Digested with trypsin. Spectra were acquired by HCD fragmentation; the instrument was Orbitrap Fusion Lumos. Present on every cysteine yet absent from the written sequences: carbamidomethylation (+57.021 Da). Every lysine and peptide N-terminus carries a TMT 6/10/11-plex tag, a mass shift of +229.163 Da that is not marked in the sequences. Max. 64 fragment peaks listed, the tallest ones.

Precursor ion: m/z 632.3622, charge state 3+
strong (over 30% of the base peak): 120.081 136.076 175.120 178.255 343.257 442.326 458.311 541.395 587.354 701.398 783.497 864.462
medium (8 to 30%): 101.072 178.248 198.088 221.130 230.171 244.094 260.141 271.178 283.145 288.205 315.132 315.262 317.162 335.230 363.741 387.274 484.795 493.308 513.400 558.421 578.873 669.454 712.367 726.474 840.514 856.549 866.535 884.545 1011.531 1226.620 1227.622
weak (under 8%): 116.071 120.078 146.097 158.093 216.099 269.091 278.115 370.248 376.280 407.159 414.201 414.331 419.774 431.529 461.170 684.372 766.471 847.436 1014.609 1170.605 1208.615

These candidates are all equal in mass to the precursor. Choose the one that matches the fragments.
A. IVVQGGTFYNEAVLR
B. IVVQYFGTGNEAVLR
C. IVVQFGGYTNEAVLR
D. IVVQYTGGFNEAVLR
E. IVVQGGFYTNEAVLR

IVVQGGTFYNEAVLR (A).

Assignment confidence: near certain
Annotation:
101.072: immonium Q
120.081: immonium F
136.076: immonium Y
158.093: y1-NH3
175.120: y1
198.088: int. GGT-H2O
216.099: int. GGT
230.171: whole tag
244.094: int. NE
271.178: y2-NH3
278.115: int. YN
288.205: y2
315.132: int. NEA
315.262: a1
343.257: b1
370.248: y3-NH3
387.274: y3
407.159: int. YNE
414.201: int. NEAV
414.331: a2
442.326: b2
458.311: y4
513.400: a3
541.395: b3
587.354: y5
669.454: b4
684.372: y6-NH3
701.398: y6
726.474: b5
766.471: b6-NH3
783.497: b6
847.436: y7-NH3
856.549: a7
864.462: y7
866.535: b7-H2O
884.545: b7
1011.531: y8
1208.615: y11-H2O
1226.620: y11
1227.622: y11 13C